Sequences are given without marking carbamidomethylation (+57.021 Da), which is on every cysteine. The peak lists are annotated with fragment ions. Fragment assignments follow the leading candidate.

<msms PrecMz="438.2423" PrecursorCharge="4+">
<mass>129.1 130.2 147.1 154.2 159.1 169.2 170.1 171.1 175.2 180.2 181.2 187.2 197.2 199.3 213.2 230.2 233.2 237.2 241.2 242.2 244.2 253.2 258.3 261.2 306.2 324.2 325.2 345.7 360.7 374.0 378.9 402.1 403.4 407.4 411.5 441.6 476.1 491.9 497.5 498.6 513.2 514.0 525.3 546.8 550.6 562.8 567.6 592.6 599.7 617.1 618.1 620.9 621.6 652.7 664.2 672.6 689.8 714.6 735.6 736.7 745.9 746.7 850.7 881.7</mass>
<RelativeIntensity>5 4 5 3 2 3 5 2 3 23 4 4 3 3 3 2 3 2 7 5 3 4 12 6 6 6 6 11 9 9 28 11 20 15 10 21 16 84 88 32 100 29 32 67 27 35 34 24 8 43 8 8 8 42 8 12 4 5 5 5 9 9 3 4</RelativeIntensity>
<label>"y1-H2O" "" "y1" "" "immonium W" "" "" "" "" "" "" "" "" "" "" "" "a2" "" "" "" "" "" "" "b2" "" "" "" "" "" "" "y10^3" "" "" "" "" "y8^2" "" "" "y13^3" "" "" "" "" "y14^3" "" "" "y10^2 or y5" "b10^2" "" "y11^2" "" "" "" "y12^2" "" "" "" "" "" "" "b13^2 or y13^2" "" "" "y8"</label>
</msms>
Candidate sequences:
  IM(+15.99)WAVHN(+0.98)GTRPPLIK - 90%
Chemical formula: C80H128N22O20S
Monoisotopic mass: 1748.9396 Da
Intensity explained: 38%
Cleavages seen: 8 of 14
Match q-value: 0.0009
Measured neutral mass: 1748.940 Da
Residues whose order the peaks leave open: H6-N7, G8-R10, P11-I14

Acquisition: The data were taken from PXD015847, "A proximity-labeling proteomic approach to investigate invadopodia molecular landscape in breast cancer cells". organism=Homo sapiens. Recorded for this sample: strain: MDA-MB-231; material: cells; extract: avidin pulldown of biotinylated proteins. Proteins were cut into peptides with trypsin. Measurements were performed with LTQ Orbitrap Velos as the instrument. Expect fragment mass errors of up to 0.5 m/z.